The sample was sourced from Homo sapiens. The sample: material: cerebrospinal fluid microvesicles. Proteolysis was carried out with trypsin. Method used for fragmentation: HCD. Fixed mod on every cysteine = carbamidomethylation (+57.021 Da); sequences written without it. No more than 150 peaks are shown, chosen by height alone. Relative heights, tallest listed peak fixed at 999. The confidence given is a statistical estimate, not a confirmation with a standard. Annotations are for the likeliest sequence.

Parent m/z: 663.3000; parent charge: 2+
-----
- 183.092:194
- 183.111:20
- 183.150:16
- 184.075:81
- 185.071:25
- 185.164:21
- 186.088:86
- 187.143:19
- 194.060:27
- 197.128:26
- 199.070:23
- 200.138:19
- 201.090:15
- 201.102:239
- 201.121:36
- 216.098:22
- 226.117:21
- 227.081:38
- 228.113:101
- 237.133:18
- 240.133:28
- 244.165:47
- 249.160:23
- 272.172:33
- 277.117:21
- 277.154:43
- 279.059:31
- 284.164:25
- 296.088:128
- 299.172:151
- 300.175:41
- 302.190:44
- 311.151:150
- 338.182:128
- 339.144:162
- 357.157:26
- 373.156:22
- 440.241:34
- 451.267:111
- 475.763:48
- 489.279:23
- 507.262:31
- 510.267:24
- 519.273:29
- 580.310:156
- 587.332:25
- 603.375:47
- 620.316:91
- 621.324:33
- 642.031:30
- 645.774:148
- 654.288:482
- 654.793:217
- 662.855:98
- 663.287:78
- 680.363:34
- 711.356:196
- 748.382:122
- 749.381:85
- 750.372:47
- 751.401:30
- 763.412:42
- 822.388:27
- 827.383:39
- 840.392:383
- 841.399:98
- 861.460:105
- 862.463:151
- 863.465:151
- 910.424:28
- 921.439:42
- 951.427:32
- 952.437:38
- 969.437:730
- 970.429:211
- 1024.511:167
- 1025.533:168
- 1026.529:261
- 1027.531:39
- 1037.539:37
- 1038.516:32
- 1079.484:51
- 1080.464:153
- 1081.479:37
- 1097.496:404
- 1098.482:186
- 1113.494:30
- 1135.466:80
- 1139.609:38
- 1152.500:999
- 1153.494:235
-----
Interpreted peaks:
- y7, 969.437
- precursor-H2O^2+, 654.288
- y8, 1097.496
- y6, 840.392
- a1, 201.102
- precursor-H2O^2+ isotope, 654.793
- y5, 711.356
- b2-H2O, 339.144
- y4, 580.310
- y8-NH3, 1080.464
- y2, 338.182
- y3, 451.267
- y6 isotope, 841.399
- y8-H2O, 1079.484
- int. LY, 277.154
- y7-H2O isotope, 952.437
- y7-H2O, 951.427
- y6-H2O, 822.388
- b2, 357.157
- int. LY-CO, 249.160
Suggested sequence: [+42.0106]-WQEEMELYR
Conf.: 0.99
Formula: C59H84N14O19S
Calculated mass: 1324.5758 Da
Mass error: +7.3 ppm
Share of listed intensity explained: 40%
Protein's organism: Homo sapiens
Order not shown by the fragments: Y8-R9